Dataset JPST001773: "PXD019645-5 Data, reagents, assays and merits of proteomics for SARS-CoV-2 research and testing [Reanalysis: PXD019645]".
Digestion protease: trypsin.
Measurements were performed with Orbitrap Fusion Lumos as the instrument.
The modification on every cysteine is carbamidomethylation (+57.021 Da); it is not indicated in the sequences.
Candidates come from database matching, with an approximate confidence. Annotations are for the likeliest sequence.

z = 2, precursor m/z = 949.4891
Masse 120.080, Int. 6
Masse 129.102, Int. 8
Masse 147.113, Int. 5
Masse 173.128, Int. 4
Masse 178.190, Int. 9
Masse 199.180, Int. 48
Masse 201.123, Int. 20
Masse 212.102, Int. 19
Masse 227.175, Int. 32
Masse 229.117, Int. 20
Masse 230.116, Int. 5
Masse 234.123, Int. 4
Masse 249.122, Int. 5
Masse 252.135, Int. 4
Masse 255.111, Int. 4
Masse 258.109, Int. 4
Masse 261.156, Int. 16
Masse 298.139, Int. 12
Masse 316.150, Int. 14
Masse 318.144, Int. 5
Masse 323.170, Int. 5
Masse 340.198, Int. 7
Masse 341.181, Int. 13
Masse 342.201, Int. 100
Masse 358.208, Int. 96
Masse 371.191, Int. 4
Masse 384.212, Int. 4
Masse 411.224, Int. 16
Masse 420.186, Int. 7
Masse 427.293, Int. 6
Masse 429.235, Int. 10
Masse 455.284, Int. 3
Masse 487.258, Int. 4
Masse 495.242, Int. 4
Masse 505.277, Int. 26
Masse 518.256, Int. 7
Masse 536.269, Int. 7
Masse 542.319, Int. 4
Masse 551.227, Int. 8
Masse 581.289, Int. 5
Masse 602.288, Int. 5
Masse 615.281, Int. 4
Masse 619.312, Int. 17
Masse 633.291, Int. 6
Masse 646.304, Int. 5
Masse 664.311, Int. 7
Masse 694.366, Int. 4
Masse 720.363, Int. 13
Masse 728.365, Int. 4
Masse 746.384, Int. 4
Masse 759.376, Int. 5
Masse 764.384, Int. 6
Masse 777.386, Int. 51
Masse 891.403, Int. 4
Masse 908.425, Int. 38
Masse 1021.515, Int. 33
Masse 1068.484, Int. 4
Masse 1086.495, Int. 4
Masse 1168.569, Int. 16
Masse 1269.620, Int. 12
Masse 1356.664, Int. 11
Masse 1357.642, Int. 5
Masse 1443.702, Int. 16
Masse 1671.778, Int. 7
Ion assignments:
147.11,y1+ +K
261.16,y2+ +N
358.21,y3+ +P
505.28,y4+ +F
619.31,y5+ +N
720.36,y6+ +T
777.39,y7+ +G
908.43,y8+ +M
1021.52,y9+ +L
1168.57,y10+ +F
1269.62,y11+ +T
1356.66,y12+ +S
1443.70,y13+ +S
1671.78,y15+ +DL
227.18,b2+ +IL
342.20,b3+ +D
455.28,b4+ +L
542.32,b5+ +S
129.10,y1-H2O+
340.20,y3-H2O+
341.18,y3-NH3+
602.29,y5-NH3+
759.38,y7-H2O+
891.40,y8-NH3+
199.18,a2+
427.29,a4+
173.13,int LS-CO
201.12,int LS
212.10,int PN
229.12,int LD
249.12,int TF
298.14,int DLS-H2O
316.15,int DLS
420.19,int GTNF
429.24,int LDLS
120.08,immonium F
Best candidate: ILDLSSTFLMGTNFPNK
Est. probability: 0.99
Modified residues: none; Chemical formula: C86H136N20O26S; Monoisotopic mass: 1896.9655 Da; Error: -1.0 ppm; Intensity explained: 82%; Bonds covered: 15 of 16; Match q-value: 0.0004; Measured neutral mass: 1896.964 Da; Residues whose order the peaks leave open: none